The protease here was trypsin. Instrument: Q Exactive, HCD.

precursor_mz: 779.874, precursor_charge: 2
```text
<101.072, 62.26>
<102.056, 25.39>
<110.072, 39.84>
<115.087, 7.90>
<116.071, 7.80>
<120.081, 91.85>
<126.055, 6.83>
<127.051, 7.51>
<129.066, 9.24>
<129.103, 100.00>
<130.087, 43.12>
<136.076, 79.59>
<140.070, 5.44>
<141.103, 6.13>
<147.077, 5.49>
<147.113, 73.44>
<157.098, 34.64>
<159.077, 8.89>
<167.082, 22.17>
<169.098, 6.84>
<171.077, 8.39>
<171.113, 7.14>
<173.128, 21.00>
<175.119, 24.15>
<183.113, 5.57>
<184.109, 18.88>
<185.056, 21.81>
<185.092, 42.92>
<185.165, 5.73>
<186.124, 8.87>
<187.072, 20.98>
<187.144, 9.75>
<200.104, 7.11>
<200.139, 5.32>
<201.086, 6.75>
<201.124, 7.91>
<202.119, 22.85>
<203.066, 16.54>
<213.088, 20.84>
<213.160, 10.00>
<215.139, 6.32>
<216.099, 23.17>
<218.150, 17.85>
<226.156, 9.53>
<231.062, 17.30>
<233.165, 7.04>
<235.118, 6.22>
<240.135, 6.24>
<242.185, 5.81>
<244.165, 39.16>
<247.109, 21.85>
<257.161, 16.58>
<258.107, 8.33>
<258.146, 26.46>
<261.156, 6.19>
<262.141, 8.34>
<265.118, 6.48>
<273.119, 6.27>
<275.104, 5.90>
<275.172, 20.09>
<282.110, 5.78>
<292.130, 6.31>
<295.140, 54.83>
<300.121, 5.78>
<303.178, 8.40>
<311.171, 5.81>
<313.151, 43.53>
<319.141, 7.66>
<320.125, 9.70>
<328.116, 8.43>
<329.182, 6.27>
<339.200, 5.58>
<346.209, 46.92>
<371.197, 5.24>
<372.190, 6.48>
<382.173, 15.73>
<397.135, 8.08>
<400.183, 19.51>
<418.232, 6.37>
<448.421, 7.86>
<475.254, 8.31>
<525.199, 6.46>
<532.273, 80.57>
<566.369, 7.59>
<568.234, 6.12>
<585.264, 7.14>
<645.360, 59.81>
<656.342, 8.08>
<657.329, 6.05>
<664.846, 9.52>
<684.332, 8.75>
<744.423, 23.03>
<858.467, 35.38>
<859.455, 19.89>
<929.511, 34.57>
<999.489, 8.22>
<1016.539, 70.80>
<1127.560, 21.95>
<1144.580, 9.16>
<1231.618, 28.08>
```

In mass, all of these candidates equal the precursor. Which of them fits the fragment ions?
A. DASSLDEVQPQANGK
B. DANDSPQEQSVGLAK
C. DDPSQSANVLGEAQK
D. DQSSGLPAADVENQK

C

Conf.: high, 99%
Ions assigned: Imm-Q 101.07 | Imm-E 102.06 | y1-H2O 129.10 | y1-NH3 130.09 | y1 147.11 | a2 203.07 | b2 231.06 | y2-H2O 257.16 | int(GEA) 258.11 | y2-NH3 258.15 | int(SAN) 273.12 | y2 275.17 | int(PSQ-H2O) 295.14 | a3 300.12 | int(PSQ) 313.15 | b3 328.12 | y3-NH3 329.18 | y3 346.21 | int(SANV) 372.19 | b4-H2O 397.14 | int(PSQS) 400.18 | y4 475.25 | b5-H2O 525.20 | y5 532.27 | int(PSQSAN) 585.26 | y6 645.36 | y13-NH3++ 656.34 | y13++ 664.85 | y7 744.42 | y8 858.47 | y9 929.51 | y10 1016.54 | y11-NH3 1127.56 | y12 1231.62